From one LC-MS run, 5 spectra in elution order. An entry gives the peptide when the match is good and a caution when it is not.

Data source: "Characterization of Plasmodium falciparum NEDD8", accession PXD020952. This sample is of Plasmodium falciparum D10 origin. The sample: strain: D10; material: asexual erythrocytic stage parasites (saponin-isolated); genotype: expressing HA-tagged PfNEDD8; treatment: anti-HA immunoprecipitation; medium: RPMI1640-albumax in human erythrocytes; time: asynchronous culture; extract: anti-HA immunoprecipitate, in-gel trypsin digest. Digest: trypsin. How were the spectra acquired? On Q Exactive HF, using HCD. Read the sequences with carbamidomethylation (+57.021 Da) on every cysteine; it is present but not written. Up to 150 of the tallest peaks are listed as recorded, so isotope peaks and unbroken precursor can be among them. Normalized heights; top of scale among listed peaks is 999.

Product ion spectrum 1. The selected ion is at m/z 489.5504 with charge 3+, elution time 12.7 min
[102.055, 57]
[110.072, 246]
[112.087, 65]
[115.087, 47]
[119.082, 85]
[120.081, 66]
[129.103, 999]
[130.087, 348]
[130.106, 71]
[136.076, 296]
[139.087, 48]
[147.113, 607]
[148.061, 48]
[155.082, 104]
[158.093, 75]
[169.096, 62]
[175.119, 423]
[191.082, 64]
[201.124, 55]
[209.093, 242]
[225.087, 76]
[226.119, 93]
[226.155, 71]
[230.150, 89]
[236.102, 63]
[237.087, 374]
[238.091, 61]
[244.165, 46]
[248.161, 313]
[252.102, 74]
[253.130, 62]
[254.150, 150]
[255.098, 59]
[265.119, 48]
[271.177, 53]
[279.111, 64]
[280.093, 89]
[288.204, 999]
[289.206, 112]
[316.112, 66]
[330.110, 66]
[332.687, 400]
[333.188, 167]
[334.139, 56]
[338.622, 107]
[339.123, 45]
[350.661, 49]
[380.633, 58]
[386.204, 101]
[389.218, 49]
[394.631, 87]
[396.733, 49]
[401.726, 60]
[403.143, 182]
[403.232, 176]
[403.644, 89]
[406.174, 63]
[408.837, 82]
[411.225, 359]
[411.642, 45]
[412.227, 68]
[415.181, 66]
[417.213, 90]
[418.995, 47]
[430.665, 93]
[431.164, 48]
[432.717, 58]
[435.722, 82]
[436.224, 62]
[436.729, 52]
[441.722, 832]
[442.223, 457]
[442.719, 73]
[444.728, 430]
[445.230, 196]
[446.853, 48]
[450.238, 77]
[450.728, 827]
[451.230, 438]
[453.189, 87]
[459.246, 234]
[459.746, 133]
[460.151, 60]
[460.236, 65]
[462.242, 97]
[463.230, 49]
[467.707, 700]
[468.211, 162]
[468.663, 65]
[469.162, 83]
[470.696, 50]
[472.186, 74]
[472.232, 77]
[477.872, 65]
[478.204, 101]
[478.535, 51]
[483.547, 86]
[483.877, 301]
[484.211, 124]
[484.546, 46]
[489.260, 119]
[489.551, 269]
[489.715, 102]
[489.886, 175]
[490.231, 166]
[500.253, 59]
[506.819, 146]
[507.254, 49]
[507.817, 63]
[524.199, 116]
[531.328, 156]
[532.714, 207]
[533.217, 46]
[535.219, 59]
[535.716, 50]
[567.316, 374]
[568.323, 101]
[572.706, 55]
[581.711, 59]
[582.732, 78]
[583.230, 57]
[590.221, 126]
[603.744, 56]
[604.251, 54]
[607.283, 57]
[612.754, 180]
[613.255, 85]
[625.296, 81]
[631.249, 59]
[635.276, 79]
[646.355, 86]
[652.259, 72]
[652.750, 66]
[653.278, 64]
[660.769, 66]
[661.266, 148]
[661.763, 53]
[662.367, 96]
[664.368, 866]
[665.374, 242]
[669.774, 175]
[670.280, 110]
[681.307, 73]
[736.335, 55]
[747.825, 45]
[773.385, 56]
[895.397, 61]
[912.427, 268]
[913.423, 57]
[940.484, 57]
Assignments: 102.055 (E immonium); 110.072 (H immonium); 112.087 (R-NH3 immonium); 158.093 (y1-NH3); 175.119 (y1); 226.119 (b2-NH3); 271.177 (y2-NH3); 288.204 (y2); 289.206 (y2 13C); 386.204 (y3-NH3); 394.631 (b6-NH3++); 403.143 (b6++); 403.232 (y3); 403.644 (b6++ 13C); 406.174 (y6-H2O++); 408.837 (y9+++); 415.181 (y6++); 446.853 (y10+++); 460.151 (b7-NH3++); 468.663 (b7++); 470.696 (y7-H2O++); 483.547 (precursor-H2O+++); 483.877 (precursor-NH3+++); 484.211 (precursor-NH3+++ 13C); 484.546 (precursor-NH3+++ 13C2); 489.551 (precursor+++); 489.886 (precursor+++ 13C); 524.199 (b8-NH3++); 531.328 (y4); 532.714 (b8++); 533.217 (b8++ 13C); 535.219 (y8-H2O++); 581.711 (b9-NH3++); 590.221 (b9++); 603.744 (y9-H2O++); 604.251 (y9-H2O++ 13C); 612.754 (y9++); 613.255 (y9++ 13C); 660.769 (y10-H2O++); 661.266 (y10-NH3++); 661.763 (y10-NH3++ 13C); 662.367 (y5); 669.774 (y10++); 670.280 (y10++ 13C)
ID: KNHEEEMKDLR plus a calcium ion in place of two protons (+37.947 Da), site not determined
Match probability: 90%
Protein: Keratin, type I cytoskeletal 10 (KRT10, P13645) | Position in protein: 285-295 | Measured neutral mass: 1465.629 Da

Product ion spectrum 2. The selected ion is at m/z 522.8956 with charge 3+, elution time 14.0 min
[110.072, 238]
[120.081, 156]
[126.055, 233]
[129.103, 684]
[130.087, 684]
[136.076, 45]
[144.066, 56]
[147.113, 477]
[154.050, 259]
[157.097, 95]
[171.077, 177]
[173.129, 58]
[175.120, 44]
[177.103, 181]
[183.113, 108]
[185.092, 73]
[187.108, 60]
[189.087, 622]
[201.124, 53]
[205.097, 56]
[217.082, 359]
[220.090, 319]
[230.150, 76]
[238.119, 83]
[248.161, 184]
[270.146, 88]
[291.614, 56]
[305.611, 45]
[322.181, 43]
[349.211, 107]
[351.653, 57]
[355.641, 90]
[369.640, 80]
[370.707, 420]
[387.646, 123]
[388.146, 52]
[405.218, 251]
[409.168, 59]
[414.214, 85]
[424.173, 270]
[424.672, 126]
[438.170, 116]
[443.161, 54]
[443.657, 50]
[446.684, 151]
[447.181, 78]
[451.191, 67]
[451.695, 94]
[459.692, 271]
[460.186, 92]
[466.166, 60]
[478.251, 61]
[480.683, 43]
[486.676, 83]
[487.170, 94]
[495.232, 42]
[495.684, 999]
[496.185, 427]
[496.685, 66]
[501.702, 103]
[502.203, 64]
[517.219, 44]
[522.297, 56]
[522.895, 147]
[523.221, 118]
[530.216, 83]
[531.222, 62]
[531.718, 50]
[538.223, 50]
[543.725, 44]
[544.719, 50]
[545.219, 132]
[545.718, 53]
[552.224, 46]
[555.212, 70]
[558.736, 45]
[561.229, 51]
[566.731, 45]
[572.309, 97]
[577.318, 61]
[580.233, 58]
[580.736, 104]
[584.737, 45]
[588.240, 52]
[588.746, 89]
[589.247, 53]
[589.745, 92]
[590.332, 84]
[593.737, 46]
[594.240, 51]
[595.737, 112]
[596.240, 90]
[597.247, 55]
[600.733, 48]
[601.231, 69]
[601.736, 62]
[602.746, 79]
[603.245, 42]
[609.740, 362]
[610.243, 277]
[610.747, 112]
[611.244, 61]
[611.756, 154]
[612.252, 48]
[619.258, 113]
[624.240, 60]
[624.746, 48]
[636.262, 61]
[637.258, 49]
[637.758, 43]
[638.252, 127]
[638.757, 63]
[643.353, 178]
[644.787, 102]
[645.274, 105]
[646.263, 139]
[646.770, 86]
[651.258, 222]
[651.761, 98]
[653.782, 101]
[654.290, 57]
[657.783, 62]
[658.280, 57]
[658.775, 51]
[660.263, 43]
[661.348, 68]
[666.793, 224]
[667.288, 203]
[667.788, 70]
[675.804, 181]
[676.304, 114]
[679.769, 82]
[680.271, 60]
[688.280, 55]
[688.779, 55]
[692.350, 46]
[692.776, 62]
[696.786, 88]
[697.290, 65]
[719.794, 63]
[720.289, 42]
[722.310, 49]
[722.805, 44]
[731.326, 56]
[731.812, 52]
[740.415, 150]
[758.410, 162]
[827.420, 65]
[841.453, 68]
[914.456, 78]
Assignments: none
ID: not identified
Measured neutral mass: 1565.665 Da

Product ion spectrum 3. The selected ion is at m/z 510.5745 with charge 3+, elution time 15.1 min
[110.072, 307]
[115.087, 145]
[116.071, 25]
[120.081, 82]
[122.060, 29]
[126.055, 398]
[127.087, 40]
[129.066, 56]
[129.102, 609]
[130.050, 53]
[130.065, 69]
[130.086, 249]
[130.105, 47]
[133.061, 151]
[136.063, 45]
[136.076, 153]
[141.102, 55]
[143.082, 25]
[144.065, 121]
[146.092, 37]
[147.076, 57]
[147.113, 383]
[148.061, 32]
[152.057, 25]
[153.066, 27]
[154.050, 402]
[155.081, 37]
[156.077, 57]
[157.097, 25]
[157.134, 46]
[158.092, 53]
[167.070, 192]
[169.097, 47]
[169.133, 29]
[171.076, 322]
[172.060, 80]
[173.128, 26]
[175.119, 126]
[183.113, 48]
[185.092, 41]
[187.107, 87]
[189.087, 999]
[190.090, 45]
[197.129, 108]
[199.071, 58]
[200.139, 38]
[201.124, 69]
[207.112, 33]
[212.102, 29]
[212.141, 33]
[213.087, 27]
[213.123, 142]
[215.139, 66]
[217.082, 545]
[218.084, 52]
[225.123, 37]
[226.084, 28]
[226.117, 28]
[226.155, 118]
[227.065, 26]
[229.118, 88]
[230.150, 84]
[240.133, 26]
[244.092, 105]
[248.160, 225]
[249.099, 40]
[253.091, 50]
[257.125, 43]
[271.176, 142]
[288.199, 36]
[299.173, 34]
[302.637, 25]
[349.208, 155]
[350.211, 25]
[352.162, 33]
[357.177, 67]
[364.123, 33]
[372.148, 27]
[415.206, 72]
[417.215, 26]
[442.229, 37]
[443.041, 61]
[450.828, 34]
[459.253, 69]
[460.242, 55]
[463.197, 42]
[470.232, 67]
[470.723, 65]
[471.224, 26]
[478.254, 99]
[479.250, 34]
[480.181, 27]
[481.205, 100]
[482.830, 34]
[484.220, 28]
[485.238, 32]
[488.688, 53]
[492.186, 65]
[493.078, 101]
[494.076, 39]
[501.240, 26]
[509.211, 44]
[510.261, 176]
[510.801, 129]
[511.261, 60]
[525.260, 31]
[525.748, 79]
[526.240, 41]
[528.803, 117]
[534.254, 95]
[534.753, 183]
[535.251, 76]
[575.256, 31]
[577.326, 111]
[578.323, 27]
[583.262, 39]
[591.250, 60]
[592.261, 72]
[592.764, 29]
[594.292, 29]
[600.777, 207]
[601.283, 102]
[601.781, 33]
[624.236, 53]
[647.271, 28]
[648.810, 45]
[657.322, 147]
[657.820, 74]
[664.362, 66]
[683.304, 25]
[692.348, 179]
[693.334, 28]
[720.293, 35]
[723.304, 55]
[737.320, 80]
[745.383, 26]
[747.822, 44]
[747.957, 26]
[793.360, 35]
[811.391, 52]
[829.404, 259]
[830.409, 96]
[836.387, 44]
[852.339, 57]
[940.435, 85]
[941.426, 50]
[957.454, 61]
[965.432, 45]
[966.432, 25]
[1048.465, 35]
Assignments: 110.072 (H immonium); 116.071 (y2-NH3++); 129.102 (y1-H2O); 130.086 (y1-NH3); 147.113 (y1); 189.087 (a2); 190.090 (a2 13C); 199.071 (b2-H2O); 201.124 (internal-LN(+0.98)-CO); 217.082 (b2); 218.084 (b2 13C); 229.118 (internal-LN(+0.98)); 230.150 (y2-H2O); 244.092 (internal-N(+0.98)Q); 248.160 (y2); 253.091 (internal-HD); 257.125 (internal-QQ); 349.208 (y3); 350.211 (y3 13C); 352.162 (internal-HDV); 357.177 (internal-LN(+0.98)Q); 415.206 (y7++); 460.242 (y4-H2O); 470.232 (y8-H2O++); 470.723 (y8-NH3++); 471.224 (y8-NH3++ 13C); 478.254 (y4); 481.205 (internal-HDVE); 485.238 (internal-LN(+0.98)QQ); 509.211 (internal-N(+0.98)QQH); 534.254 (y9-H2O++); 534.753 (y9-NH3++); 535.251 (y9-NH3++ 13C); 592.261 (y10-NH3++); 592.764 (y10-NH3++ 13C); 600.777 (y10++); 601.283 (y10++ 13C); 601.781 (y10++ 13C2); 648.810 (y11-NH3++); 657.322 (y11++); 657.820 (y11++ 13C); 683.304 (b6-H2O); 692.348 (y6); 811.391 (y7-H2O); 829.404 (y7); 830.409 (y7 13C); 940.435 (y8-NH3)
ID: SELN(+0.98)QQHDVETTK
Match probability: 75%
Other possibilities: SELNQ(+0.98)QHDVETTK, 20%
Protein: 40S ribosomal protein S6 (PF3D7_1342000, Q8IDR9) | Position in protein: 217-229 | Measured neutral mass: 1528.702 Da

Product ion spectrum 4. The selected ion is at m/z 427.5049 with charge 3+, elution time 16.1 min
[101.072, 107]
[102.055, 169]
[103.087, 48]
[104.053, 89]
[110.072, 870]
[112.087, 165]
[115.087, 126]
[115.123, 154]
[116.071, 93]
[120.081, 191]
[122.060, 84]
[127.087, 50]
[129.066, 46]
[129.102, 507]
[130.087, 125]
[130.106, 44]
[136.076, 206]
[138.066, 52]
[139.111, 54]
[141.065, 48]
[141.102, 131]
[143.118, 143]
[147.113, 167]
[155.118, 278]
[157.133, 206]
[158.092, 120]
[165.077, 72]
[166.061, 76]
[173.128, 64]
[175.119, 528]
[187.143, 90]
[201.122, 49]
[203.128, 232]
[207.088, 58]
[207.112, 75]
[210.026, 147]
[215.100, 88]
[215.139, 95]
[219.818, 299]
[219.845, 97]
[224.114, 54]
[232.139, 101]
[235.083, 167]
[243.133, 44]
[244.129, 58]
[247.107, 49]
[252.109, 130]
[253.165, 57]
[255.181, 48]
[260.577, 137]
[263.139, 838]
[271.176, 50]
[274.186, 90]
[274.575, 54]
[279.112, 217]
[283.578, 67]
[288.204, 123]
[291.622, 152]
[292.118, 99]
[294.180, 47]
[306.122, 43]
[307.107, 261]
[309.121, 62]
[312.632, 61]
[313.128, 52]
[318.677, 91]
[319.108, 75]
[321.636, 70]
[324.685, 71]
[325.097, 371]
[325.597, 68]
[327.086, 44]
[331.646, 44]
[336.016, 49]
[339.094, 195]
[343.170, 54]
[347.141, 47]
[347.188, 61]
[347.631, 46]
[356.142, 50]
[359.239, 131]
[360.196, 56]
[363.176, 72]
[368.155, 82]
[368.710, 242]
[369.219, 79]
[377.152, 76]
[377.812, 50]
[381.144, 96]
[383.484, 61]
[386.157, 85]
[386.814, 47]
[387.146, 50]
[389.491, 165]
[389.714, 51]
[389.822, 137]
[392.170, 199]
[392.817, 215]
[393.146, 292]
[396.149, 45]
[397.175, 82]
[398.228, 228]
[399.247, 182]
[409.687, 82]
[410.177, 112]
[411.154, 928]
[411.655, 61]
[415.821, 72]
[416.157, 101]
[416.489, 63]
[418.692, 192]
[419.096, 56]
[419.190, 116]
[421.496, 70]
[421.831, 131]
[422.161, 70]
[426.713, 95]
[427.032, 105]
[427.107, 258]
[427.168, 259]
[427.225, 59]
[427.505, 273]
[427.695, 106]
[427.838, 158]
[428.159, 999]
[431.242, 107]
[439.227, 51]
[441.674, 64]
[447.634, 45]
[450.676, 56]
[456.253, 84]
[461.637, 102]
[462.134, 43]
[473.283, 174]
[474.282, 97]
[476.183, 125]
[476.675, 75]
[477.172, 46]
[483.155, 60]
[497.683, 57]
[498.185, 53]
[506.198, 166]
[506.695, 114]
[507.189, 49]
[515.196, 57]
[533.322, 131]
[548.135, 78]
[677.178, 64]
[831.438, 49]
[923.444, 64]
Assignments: 102.055 (E immonium); 104.053 (M immonium); 110.072 (H immonium); 112.087 (R-NH3 immonium); 158.092 (y1-NH3); 175.119 (y1); 224.114 (a2); 235.083 (b2-NH3); 252.109 (b2); 271.176 (y2-NH3); 274.575 (b4++); 288.204 (y2); 339.094 (b5++); 359.239 (y3); 389.491 (y9+++); 389.822 (y9+++ 13C); 419.096 (b3); 421.496 (precursor-H2O+++); 421.831 (precursor-NH3+++); 427.505 (precursor+++); 427.838 (precursor+++ 13C); 456.253 (y4-NH3); 461.637 (b7++); 462.134 (b7++ 13C); 473.283 (y4); 474.282 (y4 13C); 506.198 (y8-H2O++); 506.695 (y8-H2O++ 13C); 515.196 (y8++); 548.135 (b4); 677.178 (b5)
ID: NHEEEMNALR + a calcium ion in place of two protons (+37.947 Da) (site open)
Match probability: 90%
Measured neutral mass: 1279.493 Da

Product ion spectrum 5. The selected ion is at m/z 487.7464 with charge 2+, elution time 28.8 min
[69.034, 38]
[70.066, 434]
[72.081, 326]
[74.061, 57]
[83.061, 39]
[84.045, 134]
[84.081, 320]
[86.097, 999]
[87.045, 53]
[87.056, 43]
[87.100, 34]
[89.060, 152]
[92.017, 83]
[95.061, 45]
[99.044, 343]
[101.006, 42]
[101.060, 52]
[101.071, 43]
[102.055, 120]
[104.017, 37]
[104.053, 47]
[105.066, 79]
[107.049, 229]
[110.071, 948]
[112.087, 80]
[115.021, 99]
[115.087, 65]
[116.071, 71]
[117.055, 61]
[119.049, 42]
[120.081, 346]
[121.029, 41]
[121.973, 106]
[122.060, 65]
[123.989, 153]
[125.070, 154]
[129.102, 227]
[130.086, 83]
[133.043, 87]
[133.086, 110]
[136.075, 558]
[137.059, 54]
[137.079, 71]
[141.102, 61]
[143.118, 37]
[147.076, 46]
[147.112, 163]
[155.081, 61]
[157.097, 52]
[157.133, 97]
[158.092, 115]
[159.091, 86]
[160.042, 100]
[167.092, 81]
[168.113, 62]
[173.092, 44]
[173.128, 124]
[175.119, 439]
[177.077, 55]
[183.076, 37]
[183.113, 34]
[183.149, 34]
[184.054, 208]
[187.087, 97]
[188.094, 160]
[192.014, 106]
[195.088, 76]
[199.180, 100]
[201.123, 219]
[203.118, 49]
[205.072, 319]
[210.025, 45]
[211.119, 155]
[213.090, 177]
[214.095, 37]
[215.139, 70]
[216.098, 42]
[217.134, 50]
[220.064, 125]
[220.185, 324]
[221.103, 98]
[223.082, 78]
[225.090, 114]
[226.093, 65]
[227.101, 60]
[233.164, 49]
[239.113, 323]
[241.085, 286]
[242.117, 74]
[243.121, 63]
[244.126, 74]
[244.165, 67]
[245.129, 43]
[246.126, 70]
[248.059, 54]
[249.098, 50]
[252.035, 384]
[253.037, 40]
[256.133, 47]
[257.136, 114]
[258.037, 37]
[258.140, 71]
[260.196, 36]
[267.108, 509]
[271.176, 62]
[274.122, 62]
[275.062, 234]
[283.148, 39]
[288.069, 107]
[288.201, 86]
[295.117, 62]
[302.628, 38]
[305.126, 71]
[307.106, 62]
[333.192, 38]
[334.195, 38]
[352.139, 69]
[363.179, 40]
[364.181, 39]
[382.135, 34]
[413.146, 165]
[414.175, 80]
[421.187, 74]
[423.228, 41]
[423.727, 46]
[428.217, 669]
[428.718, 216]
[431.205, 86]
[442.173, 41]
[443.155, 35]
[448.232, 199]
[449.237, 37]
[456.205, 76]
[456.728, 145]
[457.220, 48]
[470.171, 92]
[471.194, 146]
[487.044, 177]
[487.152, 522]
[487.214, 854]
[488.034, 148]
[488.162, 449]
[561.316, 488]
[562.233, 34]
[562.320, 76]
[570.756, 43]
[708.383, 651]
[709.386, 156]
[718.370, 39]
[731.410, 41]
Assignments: 74.061 (T immonium); 86.097 (L/I immonium); 87.100 (L/I immonium 13C); 102.055 (a1); 110.071 (H immonium); 112.087 (R-NH3 immonium); 120.081 (F immonium); 133.043 (C(cam) immonium); 158.092 (y1-NH3); 175.119 (y1); 239.113 (a2); 249.098 (b2-H2O); 267.108 (b2); 271.176 (y2-NH3); 288.201 (y2); 414.175 (b3); 421.187 (internal-FLC); 423.228 (y6++); 431.205 (y3-NH3); 448.232 (y3); 449.237 (y3 13C); 561.316 (y4); 562.320 (y4 13C); 708.383 (y5); 709.386 (y5 13C)
ID: (+27.99)-THFLCLR
Match probability: 65%
Other possibilities: T(+27.99)HFLCLR, 20%; none of these, 15%
Protein: Ribosomal protein L37 (PF3D7_0706400, C0H4L5) | Position in protein: 18-24 | Measured neutral mass: 973.478 Da